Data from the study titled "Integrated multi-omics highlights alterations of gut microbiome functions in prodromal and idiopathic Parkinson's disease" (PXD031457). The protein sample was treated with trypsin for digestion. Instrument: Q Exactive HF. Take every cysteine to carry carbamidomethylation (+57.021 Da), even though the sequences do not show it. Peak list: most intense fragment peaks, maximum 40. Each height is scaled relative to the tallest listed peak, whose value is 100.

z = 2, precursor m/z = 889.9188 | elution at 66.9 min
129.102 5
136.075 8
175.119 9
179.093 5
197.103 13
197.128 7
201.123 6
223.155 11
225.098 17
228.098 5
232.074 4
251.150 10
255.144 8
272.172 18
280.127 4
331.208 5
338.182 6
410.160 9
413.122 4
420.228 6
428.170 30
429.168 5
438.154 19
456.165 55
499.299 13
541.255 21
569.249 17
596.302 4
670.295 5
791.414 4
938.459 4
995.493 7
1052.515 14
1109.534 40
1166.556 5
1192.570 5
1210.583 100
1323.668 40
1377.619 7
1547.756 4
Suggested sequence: ACSHITGGGFYENIPR, probability 0.99
Monoisotopic mass: 1777.8206 Da
Intensity explained: 85%
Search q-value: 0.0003
Order not shown by the fragments: A1-C2, S3-H4, G9-E12, N13-I14
Interpreted peaks: 1210.58 = y11, 456.17 = b4, 1109.53 = y10, 1323.67 = y12, 428.17 = a4, 541.26 = a5, 438.15 = b4-H2O, 272.17 = y2, 225.10 = int SH, 569.25 = b5, 1052.52 = y9, 499.30 = y4, 197.10 = int SH-CO, 223.16 = int HI-CO, 251.15 = int HI, 175.12 = y1, 136.08 = Y immonium, 255.14 = y2-NH3, 995.49 = y8, 338.18 = int SHI, 670.30 = b6, 1192.57 = y11-H2O, 1547.76 = y14, 232.07 = b2